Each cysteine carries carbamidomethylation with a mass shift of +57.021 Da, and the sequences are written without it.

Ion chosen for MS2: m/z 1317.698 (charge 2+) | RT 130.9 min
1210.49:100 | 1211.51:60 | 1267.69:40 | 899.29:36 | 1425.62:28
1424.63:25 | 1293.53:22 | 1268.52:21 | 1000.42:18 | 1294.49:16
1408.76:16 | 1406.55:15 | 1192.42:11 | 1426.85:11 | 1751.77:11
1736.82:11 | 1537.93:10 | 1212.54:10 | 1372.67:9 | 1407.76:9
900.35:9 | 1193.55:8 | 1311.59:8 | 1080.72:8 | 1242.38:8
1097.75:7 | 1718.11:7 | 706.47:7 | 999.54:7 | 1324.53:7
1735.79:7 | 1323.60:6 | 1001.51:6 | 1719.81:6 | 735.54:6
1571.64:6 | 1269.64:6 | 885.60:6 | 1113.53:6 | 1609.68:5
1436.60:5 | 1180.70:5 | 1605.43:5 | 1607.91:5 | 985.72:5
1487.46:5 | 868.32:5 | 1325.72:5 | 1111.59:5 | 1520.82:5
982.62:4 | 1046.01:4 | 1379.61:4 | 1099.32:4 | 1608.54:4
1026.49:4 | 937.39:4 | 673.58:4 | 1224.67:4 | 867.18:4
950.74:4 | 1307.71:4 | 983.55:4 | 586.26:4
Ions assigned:
ion	m/z
y7	899.29
y7 iso1	900.35
y8	1000.42
y8 iso1	1001.51
b9	1026.49
y9	1113.53
b11-H2O or y10-H2O	1192.42
y10 or b11	1210.49
y11-H2O	1293.53
y11	1311.59
b12	1323.60
b13-H2O or y12-H2O	1406.55
y12 or b13	1424.63
y15-NH3	1719.81
b16	1735.79
y15	1736.82
Proposed sequence: LVIDDIDNQALITPLTPEQNQQR (near certain)
Elemental formula: C113H188N32O40; Theoretical neutral mass: 2633.3661 Da; Cleavages seen: 6 of 22; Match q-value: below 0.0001; Protein match: Bacteriophage adsorption protein A (nfrA, P31600); Organism: Escherichia coli; Observed mass: 2633.381 Da

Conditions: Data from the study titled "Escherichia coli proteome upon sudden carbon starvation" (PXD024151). Source species: Escherichia coli. The sample: material: cells. Digest: trypsin. Spectra from LTQ Orbitrap Elite, fragmentation method CID. The fragment scans are low resolution (about ±0.5 m/z).